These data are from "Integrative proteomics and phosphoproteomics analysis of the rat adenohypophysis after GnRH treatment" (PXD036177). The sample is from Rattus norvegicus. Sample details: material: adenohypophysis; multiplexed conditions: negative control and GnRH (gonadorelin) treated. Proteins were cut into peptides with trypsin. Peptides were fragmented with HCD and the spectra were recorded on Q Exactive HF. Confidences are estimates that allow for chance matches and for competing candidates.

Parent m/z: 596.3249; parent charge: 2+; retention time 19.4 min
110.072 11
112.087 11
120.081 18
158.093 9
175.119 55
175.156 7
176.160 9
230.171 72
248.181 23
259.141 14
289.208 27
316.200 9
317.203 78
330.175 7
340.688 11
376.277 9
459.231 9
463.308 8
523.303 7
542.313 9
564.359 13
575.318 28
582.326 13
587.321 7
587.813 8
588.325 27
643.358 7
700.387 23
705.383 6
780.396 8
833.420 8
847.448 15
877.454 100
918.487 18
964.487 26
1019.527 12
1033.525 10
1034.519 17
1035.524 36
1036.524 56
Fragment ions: y1 +R (175.119), y7 (833.420), y1-NH3 (158.093), precursor-H2O 2+ (587.321), precursor-NH3 2+ (587.813), imm(R-NH3) (112.087), whole tag (230.171)
Peptide candidates: {"[TMT6plex]-EMLTAQNR": "65%", "[TMT6plex]-EGAAAASVMR": "10%", "something else": "25%"}
Another sequence also explains some of the peaks.
Observed mass: 1190.635 Da